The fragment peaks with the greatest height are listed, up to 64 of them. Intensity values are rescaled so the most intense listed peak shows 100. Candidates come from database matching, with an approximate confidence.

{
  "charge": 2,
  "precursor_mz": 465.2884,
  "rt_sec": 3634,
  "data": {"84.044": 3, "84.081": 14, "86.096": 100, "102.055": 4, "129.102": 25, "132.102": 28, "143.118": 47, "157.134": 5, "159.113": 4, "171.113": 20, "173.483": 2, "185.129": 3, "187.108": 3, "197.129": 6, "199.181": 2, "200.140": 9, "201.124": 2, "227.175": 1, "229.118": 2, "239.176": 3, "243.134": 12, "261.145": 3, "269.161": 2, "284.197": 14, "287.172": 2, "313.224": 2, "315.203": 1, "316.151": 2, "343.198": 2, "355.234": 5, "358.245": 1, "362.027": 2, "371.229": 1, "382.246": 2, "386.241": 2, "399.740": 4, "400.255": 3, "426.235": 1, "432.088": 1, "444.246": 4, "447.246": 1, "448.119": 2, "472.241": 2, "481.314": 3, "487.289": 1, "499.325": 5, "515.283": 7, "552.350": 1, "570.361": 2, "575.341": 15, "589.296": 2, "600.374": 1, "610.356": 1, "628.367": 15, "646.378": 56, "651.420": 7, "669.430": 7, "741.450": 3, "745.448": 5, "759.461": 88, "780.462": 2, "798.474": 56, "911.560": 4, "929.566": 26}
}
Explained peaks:
132.102  y1
261.145  y2
447.246  y4
575.341  y5
646.378  y6
759.461  y7
171.113  b2
284.197  b3
355.234  b4
570.361  b6
669.430  b7
798.474  b8
399.740  b8++
243.134  y2-H2O
628.367  y6-H2O
741.450  y7-H2O
371.229  y7-H2O++
552.350  b6-H2O
651.420  b7-H2O
780.462  b8-H2O
143.118  a2
929.566  precursor
157.134  int IA-CO
159.113  int SV-CO
185.129  int IA
187.108  int SV
199.181  int LI-CO
200.140  int AK
201.124  int VE-CO
227.175  int LI
229.118  int VE
269.161  int AKS-H2O
287.172  int AKS
313.224  int IAK
315.203  int KSV
316.151  int SVE
386.241  int AKSV
400.255  int IAKS
444.246  int KSVE
84.044  immonium E-H2O
84.081  immonium K-NH3
86.096  immonium L/I
102.055  immonium E
Top hit: GLIAKSVEI
Certainty: 99%
Molecular formula: C42H76N10O13
Theoretical neutral mass: 928.5593 Da
Error: +3.1 ppm
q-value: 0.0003
Taxon: Homo sapiens

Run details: Biological source: Homo sapiens. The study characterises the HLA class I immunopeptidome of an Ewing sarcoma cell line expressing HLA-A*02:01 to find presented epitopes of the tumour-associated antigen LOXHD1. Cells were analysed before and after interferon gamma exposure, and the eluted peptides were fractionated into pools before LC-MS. Note that the peptides were measured with no protease digestion. The instrument was Orbitrap Fusion.